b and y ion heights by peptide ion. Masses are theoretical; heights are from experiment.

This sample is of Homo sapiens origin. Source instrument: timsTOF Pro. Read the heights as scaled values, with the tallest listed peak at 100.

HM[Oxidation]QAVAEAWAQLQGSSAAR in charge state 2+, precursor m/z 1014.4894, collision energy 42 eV
285.102[85] [b2] / 404.225[48] [y4] / 484.197[37] [b4] / 548.279[98] [y6]
583.266[38] [b5] / 654.303[47] [b6] / 676.337[85] [y7] / 783.345[65] [b7]
789.421[63] [y8] / 854.383[100] [b8] / 917.480[37] [y9] / 988.517[72] [y10]
1040.462[75] [b9] / 1174.596[17] [y11] / 1239.557[87] [b11] / 1245.633[38] [y12]
1480.700[37] [b13] / 1544.782[40] [y15]

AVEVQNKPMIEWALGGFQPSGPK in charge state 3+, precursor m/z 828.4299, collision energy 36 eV
300.155[28] [b3] / 399.224[38] [b4] / 485.272[38] [y5] / 527.282[54] [b5]
555.802[64] [b10²⁺] / 613.330[45] [y6] / 620.324[62] [b11²⁺] / 622.825[65] [y12²⁺]
641.325[12] [b6] / 713.363[67] [b12²⁺] / 748.882[65] [b13²⁺] / 760.399[25] [y7]
769.420[51] [b7] / 817.420[57] [y8] / 833.935[65] [b15²⁺] / 874.442[100] [y9]
987.526[9] [y10] / 1000.009[54] [b18²⁺] / 1058.563[63] [y11] / 1157.089[44] [y21²⁺]

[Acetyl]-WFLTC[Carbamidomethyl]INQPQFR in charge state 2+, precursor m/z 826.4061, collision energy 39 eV
229.097[9] [b1] / 322.187[26] [y2] / 376.166[47] [b2] / 450.246[12] [y3]
489.250[21] [b3] / 547.299[100] [y4] / 590.297[34] [b4] / 675.357[52] [y5]
750.328[17] [b5] / 789.400[47] [y6] / 902.484[20] [y7] / 977.455[8] [b7]
1062.515[39] [y8] / 1105.514[3] [b8] / 1163.563[38] [y9] / 1276.647[3] [y10]
1423.715[7] [y11]

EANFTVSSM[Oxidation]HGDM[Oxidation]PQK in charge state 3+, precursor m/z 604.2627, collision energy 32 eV
201.087[38] [b2] / 275.171[32] [y2] / 315.130[34] [b3] / 346.158[4] [y6²⁺]
372.224[46] [y3] / 414.687[21] [y7²⁺] / 462.198[13] [b4] / 488.205[26] [y8²⁺]
519.260[24] [y4] / 531.721[21] [y9²⁺] / 563.246[13] [b5] / 575.237[72] [y10²⁺]
589.251[23] [b11²⁺] / 624.771[68] [y11²⁺] / 634.286[16] [y5] / 675.295[100] [y12²⁺]
691.308[46] [y6] / 720.282[14] [b13²⁺] / 748.829[25] [y13²⁺] / 749.346[26] [b7]
805.851[16] [y14²⁺] / 828.367[23] [y7] / 841.369[16] [y15²⁺] / 975.402[22] [y8]
983.414[9] [b9] / 1062.434[23] [y9] / 1149.466[19] [y10] / 1248.535[15] [y11]
1439.557[9] [b13]

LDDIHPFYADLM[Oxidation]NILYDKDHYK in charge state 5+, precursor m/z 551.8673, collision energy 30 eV
310.176[46] [y2] / 344.145[66] [b3] / 447.235[11] [y3] / 484.727[81] [y7²⁺]
501.240[72] [b8²⁺] / 536.759[74] [b9²⁺] / 541.269[100] [y8²⁺] / 562.262[60] [y4]
594.272[79] [b10²⁺] / 594.288[32] [b5] / 597.811[40] [y9²⁺] / 650.814[98] [b11²⁺]
654.833[35] [y10²⁺] / 690.357[89] [y5] / 691.341[33] [b6] / 781.353[68] [b13²⁺]
805.384[29] [y6] / 838.409[85] [b7] / 842.406[53] [y13²⁺] / 968.447[25] [y7]
1001.473[67] [b8] / 1081.517[11] [y17²⁺] / 1081.531[24] [y8] / 1187.537[43] [b10]
1300.621[32] [b11]

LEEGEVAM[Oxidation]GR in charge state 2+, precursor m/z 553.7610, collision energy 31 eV
232.140[51] [y2] / 243.134[15] [b2] / 372.177[7] [b3] / 379.176[17] [y3]
429.198[20] [b4] / 450.213[100] [y4] / 549.281[42] [y5] / 558.241[6] [b5]
678.324[24] [y6] / 735.345[49] [y7] / 864.388[57] [y8] / 875.382[26] [b8]
993.431[33] [y9]

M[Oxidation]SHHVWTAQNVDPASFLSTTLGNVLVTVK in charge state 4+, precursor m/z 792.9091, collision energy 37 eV
235.075[25] [b2] / 347.229[39] [y3] / 372.134[38] [b3] / 446.297[38] [y4]
448.198[25] [b7²⁺] / 483.716[5] [b8²⁺] / 509.193[24] [b4] / 547.745[81] [b9²⁺]
559.381[37] [y5] / 604.767[54] [b10²⁺] / 608.261[24] [b5] / 654.301[34] [b11²⁺]
658.450[14] [y6] / 711.815[57] [b12²⁺] / 760.341[29] [b13²⁺] / 772.493[78] [y7]
789.959[10] [y15²⁺] / 794.340[32] [b6] / 795.860[25] [b14²⁺] / 829.514[100] [y8]
839.376[23] [b15²⁺] / 874.004[21] [y17²⁺] / 895.388[18] [b7] / 912.910[26] [b16²⁺]
942.598[21] [y9] / 966.425[22] [b8] / 969.452[17] [b17²⁺] / 1012.968[33] [b18²⁺]
1043.646[27] [y10] / 1063.492[38] [b19²⁺] / 1094.484[22] [b9] / 1144.694[28] [y11]
1208.527[18] [b10] / 1231.726[9] [y12] / 1307.595[5] [b11] / 1422.622[12] [b12]

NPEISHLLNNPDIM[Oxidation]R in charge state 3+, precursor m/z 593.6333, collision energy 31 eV
322.154[100] [y2] / 541.262[26] [b5] / 550.265[40] [y4] / 647.318[39] [y5]
663.335[18] [y11²⁺] / 678.321[20] [b6] / 761.361[9] [y6] / 875.404[33] [y7]
904.489[45] [b8] / 1132.575[65] [b10]

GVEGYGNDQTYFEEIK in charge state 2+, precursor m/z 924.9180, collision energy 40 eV
260.197[34] [y2] / 286.140[60] [b3] / 343.161[38] [b4] / 389.239[59] [y3]
506.225[63] [b5] / 518.282[61] [y4] / 563.246[48] [b6] / 665.350[100] [y5]
677.289[52] [b7] / 792.316[41] [b8] / 828.414[74] [y6] / 920.374[21] [b9]
929.461[81] [y7] / 1021.422[6] [b10] / 1057.520[37] [y8] / 1172.547[21] [y9]
1184.485[41] [b11] / 1286.590[50] [y10] / 1343.611[50] [y11] / 1506.675[21] [y12]
1563.696[32] [y13]